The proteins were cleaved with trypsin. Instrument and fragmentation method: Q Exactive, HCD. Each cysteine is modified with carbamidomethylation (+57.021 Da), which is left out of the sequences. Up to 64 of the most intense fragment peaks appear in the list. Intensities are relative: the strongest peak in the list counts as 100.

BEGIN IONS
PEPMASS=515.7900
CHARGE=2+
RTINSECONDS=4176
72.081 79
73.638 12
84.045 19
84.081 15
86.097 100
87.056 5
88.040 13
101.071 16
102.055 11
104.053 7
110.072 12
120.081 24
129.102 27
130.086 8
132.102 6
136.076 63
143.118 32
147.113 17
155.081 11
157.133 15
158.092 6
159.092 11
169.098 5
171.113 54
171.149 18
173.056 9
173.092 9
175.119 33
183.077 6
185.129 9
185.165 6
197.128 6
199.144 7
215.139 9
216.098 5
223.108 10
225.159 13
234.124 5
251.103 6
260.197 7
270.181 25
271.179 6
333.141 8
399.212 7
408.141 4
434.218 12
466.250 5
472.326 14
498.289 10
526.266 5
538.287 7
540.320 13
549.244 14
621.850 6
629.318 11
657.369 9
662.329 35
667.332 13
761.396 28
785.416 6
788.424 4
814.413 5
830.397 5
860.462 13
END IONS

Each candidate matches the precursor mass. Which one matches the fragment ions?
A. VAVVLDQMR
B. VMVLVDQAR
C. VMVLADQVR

A, peptide VAVVLDQMR.

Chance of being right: 99%
Labelled peaks:
72.081  immonium V
84.045  immonium Q-NH3
86.097  immonium L/I
88.040  immonium D
101.071  immonium Q
104.053  immonium M
143.118  a2
158.092  y1-NH3
171.113  b2
171.149  internal VV-CO
175.119  y1
199.144  internal VV
270.181  b3
434.218  y3
466.250  y8++
549.244  y4
662.329  y5
761.396  y6
860.462  y7